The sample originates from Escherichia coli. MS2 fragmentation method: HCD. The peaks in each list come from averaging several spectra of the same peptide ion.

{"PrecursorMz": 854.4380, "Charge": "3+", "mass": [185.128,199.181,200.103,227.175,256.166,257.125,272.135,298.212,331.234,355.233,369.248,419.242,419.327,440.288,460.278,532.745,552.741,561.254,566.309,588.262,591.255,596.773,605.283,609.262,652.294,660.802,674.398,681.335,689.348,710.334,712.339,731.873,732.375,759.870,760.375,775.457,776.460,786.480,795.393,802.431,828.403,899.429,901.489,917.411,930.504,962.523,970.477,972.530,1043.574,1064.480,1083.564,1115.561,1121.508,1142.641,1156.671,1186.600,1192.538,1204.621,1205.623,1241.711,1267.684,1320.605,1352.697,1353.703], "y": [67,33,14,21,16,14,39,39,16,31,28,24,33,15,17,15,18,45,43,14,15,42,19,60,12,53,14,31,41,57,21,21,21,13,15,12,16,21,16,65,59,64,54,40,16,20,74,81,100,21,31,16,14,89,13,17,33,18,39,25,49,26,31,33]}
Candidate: RN(+0.98)YSSPPNFGAQVVAAVLNDEALK - almost certain, 99%
Modifications: deamidation on N2 | Chemical formula: C113H177N31O37 | Calculated monoisotopic mass: 2560.2922 Da | Protein: Aromatic-amino-acid aminotransferase (tyrB, P04693) | Residues: 282-305
Fragment matches: 331.234 (y3) | 460.278 (y4) | 689.348 (y6) | 802.431 (y7) | 972.530 (y9) | 1043.574 (y10) | 1142.641 (y11) | 1241.711 (y12) | 272.135 (b2) | 609.262 (b5) | 917.411 (b8) | 1064.480 (b9) | 532.745 (b9^2) | 1121.508 (b10) | 561.254 (b10^2) | 1192.538 (b11) | 596.773 (b11^2) | 1320.605 (b12) | 660.802 (b12^2) | 710.334 (b13^2) | 759.870 (b14^2) | 795.393 (b15^2) | 591.255 (b5-H2O) | 552.741 (b10-NH3^2) | 588.262 (b11-NH3^2) | 652.294 (b12-NH3^2) | 185.128 (internal-AL) | 200.103 (internal-AQ) | 257.125 (internal-GAQ) | 355.233 (internal-AAVL) | 760.375 (b14^2+i)